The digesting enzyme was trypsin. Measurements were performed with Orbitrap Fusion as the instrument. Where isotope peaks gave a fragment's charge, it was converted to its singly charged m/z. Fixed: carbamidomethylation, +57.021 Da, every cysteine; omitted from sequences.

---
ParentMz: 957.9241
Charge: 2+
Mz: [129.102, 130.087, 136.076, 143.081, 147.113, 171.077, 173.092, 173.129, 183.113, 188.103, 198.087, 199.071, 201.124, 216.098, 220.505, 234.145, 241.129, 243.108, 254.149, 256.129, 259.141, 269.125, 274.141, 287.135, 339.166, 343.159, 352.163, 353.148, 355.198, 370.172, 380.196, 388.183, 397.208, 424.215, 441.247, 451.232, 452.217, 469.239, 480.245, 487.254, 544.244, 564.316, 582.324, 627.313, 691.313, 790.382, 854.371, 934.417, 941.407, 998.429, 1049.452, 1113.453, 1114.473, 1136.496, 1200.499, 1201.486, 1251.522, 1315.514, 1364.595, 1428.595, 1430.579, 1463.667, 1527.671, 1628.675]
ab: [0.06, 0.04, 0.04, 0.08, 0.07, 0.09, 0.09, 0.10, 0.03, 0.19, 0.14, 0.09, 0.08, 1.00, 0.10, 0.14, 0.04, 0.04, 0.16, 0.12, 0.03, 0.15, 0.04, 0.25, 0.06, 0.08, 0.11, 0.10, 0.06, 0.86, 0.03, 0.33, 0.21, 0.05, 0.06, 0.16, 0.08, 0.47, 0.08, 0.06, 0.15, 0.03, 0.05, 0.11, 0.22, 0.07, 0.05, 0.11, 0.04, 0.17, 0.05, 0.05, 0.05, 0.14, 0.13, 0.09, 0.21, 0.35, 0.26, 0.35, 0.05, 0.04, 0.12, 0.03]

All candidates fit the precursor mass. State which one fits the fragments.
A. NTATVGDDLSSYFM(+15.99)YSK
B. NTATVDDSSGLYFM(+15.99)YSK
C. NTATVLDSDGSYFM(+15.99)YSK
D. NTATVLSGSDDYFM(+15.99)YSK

Best fit: C

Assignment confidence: 99%
Peak labels:
- y1-H2O, 129.102
- y1-NH3, 130.087
- immonium Y, 136.076
- y1, 147.113
- TA internal, 173.092
- TV-CO internal, 173.129
- TV-H2O internal, 183.113
- a2, 188.103
- b2-H2O, 198.087
- b2-NH3, 199.071
- TV internal, 201.124
- b2, 216.098
- y2, 234.145
- TAT-H2O internal, 256.129
- a3, 259.141
- b3-H2O, 269.125
- TAT internal, 274.141
- b3, 287.135
- b4-H2O, 370.172
- b4, 388.183
- y3, 397.208
- b5-H2O, 469.239
- y4-CH4SO, 480.245
- b5, 487.254
- y4, 544.244
- b6-H2O, 582.324
- y5-CH4SO, 627.313
- y5, 691.313
- y6-CH4SO, 790.382
- y6, 854.371
- y7, 941.407
- y8, 998.429
- y9-CH4SO, 1049.452
- y9, 1113.453
- y10-CH4SO, 1136.496
- y11-CH4SO, 1251.522
- y11, 1315.514
- y12-CH4SO, 1364.595
- y12, 1428.595
- y13-CH4SO, 1463.667
- y13, 1527.671